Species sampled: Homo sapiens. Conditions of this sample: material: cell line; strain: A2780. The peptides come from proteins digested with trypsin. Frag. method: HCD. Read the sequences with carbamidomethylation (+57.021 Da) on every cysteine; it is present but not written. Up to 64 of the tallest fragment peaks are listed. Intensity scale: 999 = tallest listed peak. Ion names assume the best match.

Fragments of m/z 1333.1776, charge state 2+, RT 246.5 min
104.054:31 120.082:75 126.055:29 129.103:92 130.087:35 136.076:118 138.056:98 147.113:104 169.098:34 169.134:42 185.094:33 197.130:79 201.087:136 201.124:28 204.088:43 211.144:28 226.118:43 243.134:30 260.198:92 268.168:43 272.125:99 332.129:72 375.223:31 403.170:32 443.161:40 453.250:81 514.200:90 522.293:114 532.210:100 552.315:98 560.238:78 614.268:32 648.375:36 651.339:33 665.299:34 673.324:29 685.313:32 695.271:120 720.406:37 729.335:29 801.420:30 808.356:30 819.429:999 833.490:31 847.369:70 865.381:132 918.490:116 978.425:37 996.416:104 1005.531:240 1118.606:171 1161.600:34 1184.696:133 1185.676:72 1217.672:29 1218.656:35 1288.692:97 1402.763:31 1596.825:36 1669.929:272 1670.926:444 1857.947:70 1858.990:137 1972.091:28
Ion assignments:
147.113	y1
260.198	y2
375.223	y3
522.293	y4
651.339	y5
819.429	y7
918.490	y8
1005.531	y9
1118.606	y10
1217.672	y11
1402.763	y13
1669.929	y16
332.129	b3
532.210	b5
695.271	b6
808.356	b7
865.381	b8
996.416	b9
129.103	y1-H2O
130.087	y1-NH3
801.420	y7-H2O
443.161	b4-H2O
514.200	b5-H2O
847.369	b8-H2O
978.425	b9-H2O
169.098	PA internal
169.134	PV-CO internal
197.130	PV internal
201.087	AE internal
201.124	IS internal
268.168	PVA internal
272.125	AEA internal
453.250	PVANA internal
552.315	PVANAV internal
560.238	PAEFD internal
673.324	PAEFDL internal
104.054	imm M
120.082	imm F
136.076	imm Y
1670.926	y16 isotope
Match: EMAEAYLGMPVANAVISVPAEFDLK, probability 0.99
Chemical formula: C120H189N27O37S2
Theoretical neutral mass: 2664.3179 Da
Intensity explained: 79%
Protein's organism: Homo sapiens
Precursor neutral mass: 2664.341 Da
Residues whose order the peaks leave open: E1-A3, E4-A5, P10-A12, N13-A14, P19-A20